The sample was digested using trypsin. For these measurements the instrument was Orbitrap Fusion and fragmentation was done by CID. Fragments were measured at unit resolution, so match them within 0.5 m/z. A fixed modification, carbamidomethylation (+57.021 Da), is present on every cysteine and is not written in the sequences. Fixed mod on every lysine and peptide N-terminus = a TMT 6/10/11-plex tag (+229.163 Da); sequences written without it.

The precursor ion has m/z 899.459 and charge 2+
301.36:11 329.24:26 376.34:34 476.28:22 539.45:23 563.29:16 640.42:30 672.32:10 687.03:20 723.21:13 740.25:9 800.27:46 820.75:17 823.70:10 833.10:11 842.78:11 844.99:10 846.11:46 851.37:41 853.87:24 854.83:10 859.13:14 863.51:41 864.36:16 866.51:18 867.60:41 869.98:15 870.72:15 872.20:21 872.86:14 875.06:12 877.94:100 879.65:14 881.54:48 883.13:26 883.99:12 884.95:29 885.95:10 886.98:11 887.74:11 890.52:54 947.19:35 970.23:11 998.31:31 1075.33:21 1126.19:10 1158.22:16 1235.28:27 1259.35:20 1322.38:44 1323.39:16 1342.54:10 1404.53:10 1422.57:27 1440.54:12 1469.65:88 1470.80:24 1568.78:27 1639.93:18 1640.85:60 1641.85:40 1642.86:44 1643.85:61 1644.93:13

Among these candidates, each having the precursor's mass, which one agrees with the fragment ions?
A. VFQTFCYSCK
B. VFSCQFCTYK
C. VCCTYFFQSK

The answer is B, VFSCQFCTYK.

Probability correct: 99%
Ions assigned:
301.36	a1
329.24	b1
376.34	y1
476.28	b2
539.45	y2
563.29	b3
640.42	y3
723.21	b4
800.27	y4
851.37	b5
890.52	precursor-H2O++
947.19	y5
998.31	b6
1075.33	y6
1235.28	y7
1259.35	b8
1322.38	y8
1323.39	y8 isotope
1404.53	b9-H2O
1422.57	b9
1469.65	y9
1470.80	y9 isotope